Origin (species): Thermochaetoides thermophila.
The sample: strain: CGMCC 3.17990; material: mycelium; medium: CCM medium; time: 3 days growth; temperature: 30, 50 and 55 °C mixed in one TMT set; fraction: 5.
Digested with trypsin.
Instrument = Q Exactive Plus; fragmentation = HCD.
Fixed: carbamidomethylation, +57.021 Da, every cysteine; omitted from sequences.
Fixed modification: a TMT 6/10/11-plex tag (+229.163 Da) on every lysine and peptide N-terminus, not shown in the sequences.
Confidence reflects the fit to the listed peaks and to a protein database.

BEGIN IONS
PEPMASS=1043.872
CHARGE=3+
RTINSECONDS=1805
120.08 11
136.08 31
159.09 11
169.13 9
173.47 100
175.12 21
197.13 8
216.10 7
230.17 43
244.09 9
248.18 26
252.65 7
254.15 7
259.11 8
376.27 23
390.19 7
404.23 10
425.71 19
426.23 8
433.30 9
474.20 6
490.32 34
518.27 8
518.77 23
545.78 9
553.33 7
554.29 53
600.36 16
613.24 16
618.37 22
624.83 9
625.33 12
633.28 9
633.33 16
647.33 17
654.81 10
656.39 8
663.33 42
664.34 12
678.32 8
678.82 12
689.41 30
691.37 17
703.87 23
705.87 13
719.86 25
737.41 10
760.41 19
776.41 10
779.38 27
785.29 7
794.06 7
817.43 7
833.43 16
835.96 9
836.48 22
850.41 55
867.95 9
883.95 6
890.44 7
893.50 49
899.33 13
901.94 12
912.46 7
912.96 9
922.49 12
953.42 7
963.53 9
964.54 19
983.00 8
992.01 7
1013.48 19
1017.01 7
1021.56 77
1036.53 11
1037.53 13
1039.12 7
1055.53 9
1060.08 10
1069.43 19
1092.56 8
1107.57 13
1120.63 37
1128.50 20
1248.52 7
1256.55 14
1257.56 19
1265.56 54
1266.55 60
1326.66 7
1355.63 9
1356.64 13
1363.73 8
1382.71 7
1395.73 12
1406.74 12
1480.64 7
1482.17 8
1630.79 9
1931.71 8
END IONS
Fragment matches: none made
Sequence: none found
Precursor neutral mass: 3128.594 Da